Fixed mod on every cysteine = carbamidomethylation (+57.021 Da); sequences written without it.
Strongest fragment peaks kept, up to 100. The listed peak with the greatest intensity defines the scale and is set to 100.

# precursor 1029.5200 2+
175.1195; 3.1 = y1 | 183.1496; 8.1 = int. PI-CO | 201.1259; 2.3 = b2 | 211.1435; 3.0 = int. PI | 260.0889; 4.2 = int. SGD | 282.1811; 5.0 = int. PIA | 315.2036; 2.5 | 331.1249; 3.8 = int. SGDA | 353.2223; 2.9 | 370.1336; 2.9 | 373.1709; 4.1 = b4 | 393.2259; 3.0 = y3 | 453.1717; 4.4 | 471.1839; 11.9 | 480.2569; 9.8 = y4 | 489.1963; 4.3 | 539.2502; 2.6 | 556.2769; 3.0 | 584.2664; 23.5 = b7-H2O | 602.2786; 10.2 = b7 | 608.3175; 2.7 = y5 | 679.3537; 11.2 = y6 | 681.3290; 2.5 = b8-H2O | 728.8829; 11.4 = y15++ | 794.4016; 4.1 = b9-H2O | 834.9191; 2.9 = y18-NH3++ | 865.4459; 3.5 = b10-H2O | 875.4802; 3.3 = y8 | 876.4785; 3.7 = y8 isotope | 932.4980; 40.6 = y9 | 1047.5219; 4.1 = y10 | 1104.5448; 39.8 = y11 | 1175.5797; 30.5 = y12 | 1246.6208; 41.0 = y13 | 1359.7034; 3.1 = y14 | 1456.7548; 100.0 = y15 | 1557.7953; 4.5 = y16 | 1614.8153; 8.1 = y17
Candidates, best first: {"LSGDAGTPIAAGDGPVAQSFAR": "very high, 99%"}
Molecular formula: C88H140N26O31; Bonds covered: 17 of 21; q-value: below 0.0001; From protein: Iron-sulfur cluster carrier protein (Pden_0581, A1AZJ9); Protein's organism: Paracoccus denitrificans; Order taken from the database: L1-S2, G3-D4, P15-V16, F20-A21

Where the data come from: The sample material stems from Paracoccus denitrificans PD1222. Recorded for this sample: strain: PD1222; material: cells; time: mid-exponential phase; extract: SDS lysate, tryptic peptides (SP3). Digestion was done with trypsin. Acquired on Q Exactive.